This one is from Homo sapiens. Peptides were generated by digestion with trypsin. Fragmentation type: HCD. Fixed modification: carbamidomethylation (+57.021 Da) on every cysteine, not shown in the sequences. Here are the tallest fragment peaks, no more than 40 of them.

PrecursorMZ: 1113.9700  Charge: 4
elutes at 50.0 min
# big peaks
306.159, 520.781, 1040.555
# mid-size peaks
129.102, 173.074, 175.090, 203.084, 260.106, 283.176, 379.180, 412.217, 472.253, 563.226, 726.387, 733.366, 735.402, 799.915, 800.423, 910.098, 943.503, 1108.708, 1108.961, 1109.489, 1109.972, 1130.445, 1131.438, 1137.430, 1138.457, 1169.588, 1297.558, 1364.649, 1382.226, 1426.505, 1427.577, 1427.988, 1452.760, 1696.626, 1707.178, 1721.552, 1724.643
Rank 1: [Acetyl]-MAGFDGSAWDEEEEEPPDHQYYNDFPGKEPPLGGVVDMR
Estimated confidence: 60%
Alternatives: anything else (prob. 40%)
Identified fragments: [(283.176, "internal-PGK"), (306.159, "y_2"), (412.217, "internal-PGKE"), (472.253, "y_9 2+"), (520.781, "y_10 2+"), (726.387, "y_14 2+"), (733.366, "y_7"), (799.915, "y_15 2+"), (800.423, "y_15 2+ isotope"), (910.098, "y_24 3+"), (943.503, "y_9"), (1040.555, "y_10"), (1138.457, "b_29 3+"), (1169.588, "y_11"), (1364.649, "y_24 2+"), (1707.178, "b_29 2+")]